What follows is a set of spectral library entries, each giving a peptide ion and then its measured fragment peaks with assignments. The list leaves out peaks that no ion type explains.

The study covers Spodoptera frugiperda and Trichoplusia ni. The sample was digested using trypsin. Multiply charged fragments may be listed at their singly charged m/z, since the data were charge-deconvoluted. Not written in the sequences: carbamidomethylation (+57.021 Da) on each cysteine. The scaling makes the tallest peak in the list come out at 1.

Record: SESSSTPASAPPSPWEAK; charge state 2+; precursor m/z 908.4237
```text
mass 129.102 abundance 0.066 ann y1-H2O
mass 147.113 abundance 0.077 ann y1
mass 169.097 abundance 0.063 ann int. PA
mass 185.092 abundance 0.050 ann int. PS
mass 189.087 abundance 0.063 ann a2
mass 217.082 abundance 0.169 ann b2
mass 218.150 abundance 0.059 ann y2
mass 256.127 abundance 0.044 ann int. PAS
mass 282.144 abundance 0.045 ann int. PPS
mass 286.104 abundance 0.072 ann b3-H2O
mass 304.114 abundance 0.071 ann b3
mass 327.166 abundance 0.048 ann int. PASA
mass 373.136 abundance 0.079 ann b4-H2O
mass 413.183 abundance 0.043 ann int. PWE
mass 630.325 abundance 0.203 ann y5
mass 694.319 abundance 0.077 ann int. PPSPWE
mass 717.357 abundance 0.047 ann y6
mass 814.411 abundance 0.094 ann y7
mass 893.451 abundance 0.065 ann y8-H2O
mass 911.462 abundance 1.000 ann y8
mass 982.500 abundance 0.107 ann y9
mass 1069.531 abundance 0.092 ann y10
mass 1237.621 abundance 0.429 ann y12
```
Assignment confidence: 99%

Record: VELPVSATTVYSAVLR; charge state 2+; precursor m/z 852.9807
```text
mass 136.076 abundance 0.127 ann Y immonium
mass 143.118 abundance 0.077 ann int. AV-CO
mass 169.134 abundance 0.624 ann int. PV-CO
mass 171.113 abundance 0.062 ann int. AV
mass 175.119 abundance 0.224 ann y1
mass 183.149 abundance 0.104 ann int. LP-CO
mass 197.129 abundance 0.335 ann int. PV
mass 201.123 abundance 0.299 ann a2
mass 211.144 abundance 0.133 ann int. LP
mass 213.160 abundance 0.074 ann int. VL
mass 215.139 abundance 0.074 ann int. EL-CO
mass 229.118 abundance 0.778 ann b2
mass 243.133 abundance 0.061 ann int. EL
mass 266.149 abundance 0.067 ann int. PVS-H2O
mass 284.160 abundance 0.153 ann int. PVS
mass 342.203 abundance 0.066 ann b3
mass 355.197 abundance 0.072 ann int. PVSA
mass 545.342 abundance 0.109 ann y5
mass 708.403 abundance 0.289 ann y6
mass 807.472 abundance 0.164 ann y7
mass 908.520 abundance 0.276 ann y8
mass 1009.569 abundance 0.424 ann y9
mass 1080.606 abundance 0.299 ann y10
mass 1167.637 abundance 1.000 ann y11
mass 1266.706 abundance 0.241 ann y12
mass 1363.758 abundance 0.787 ann y13
```
Assignment confidence: 99%

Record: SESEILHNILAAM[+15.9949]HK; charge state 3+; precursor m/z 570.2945
```text
mass 110.072 abundance 0.690 ann H immonium
mass 129.102 abundance 0.272 ann y1-H2O
mass 130.087 abundance 0.133 ann y1-NH3
mass 147.113 abundance 0.227 ann y1
mass 189.087 abundance 1.000 ann a2
mass 217.082 abundance 0.642 ann b2
mass 256.166 abundance 0.138 ann int. LAA
mass 266.162 abundance 0.108 ann y2-H2O
mass 284.172 abundance 0.175 ann y2
mass 330.166 abundance 0.185 ann int. SEI
mass 509.283 abundance 0.154 ann y5-CH4SO
mass 573.281 abundance 0.194 ann y5
mass 622.368 abundance 0.114 ann y6-CH4SO
mass 686.364 abundance 0.158 ann y6
mass 849.495 abundance 0.139 ann y8-CH4SO
mass 913.494 abundance 0.129 ann y8
mass 986.556 abundance 0.180 ann y9-CH4SO
mass 1050.555 abundance 0.217 ann y9
```
Assignment confidence: 99%

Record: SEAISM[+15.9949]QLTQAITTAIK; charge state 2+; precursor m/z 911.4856
```text
mass 129.103 abundance 0.099 ann y1-H2O
mass 130.086 abundance 0.074 ann y1-NH3
mass 147.113 abundance 0.178 ann y1
mass 157.134 abundance 0.126 ann int. AI-CO
mass 185.128 abundance 0.059 ann int. AI
mass 189.087 abundance 0.095 ann a2
mass 199.071 abundance 0.060 ann b2-H2O
mass 217.082 abundance 0.660 ann b2
mass 235.075 abundance 0.113 ann int. SM[+15.9949]
mass 260.197 abundance 0.107 ann y2
mass 270.109 abundance 0.062 ann b3-H2O
mass 288.119 abundance 1.000 ann b3
mass 331.234 abundance 0.101 ann y3
mass 363.133 abundance 0.151 ann int. SM[+15.9949]Q
mass 432.282 abundance 0.113 ann y4
mass 476.219 abundance 0.071 ann int. ISM[+15.9949]Q
mass 533.330 abundance 0.254 ann y5
mass 646.414 abundance 0.102 ann y6
mass 717.452 abundance 0.133 ann y7
mass 845.512 abundance 0.098 ann y8
mass 946.558 abundance 0.341 ann y9
mass 1059.643 abundance 0.164 ann y10
mass 1170.677 abundance 0.076 ann y11-NH3
mass 1187.703 abundance 0.151 ann y11
mass 1357.767 abundance 0.196 ann y13-CH4SO
mass 1421.766 abundance 0.109 ann y13
```
Assignment confidence: 99%

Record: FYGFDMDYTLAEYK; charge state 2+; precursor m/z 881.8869
```text
mass 120.081 abundance 1.000 ann F immonium
mass 129.103 abundance 0.197 ann y1-H2O
mass 130.086 abundance 0.112 ann y1-NH3
mass 136.076 abundance 0.804 ann Y immonium
mass 147.113 abundance 0.211 ann y1
mass 215.139 abundance 0.089 ann int. TL
mass 283.144 abundance 0.868 ann a2
mass 310.175 abundance 0.177 ann y2
mass 311.140 abundance 0.253 ann b2
mass 368.159 abundance 0.194 ann b3
mass 510.257 abundance 0.159 ann y4
mass 623.343 abundance 0.088 ann y5
mass 887.450 abundance 0.107 ann y7
mass 1002.474 abundance 0.101 ann y8
mass 1248.559 abundance 0.137 ann y10
mass 1452.644 abundance 0.189 ann y12
```
Assignment confidence: 99%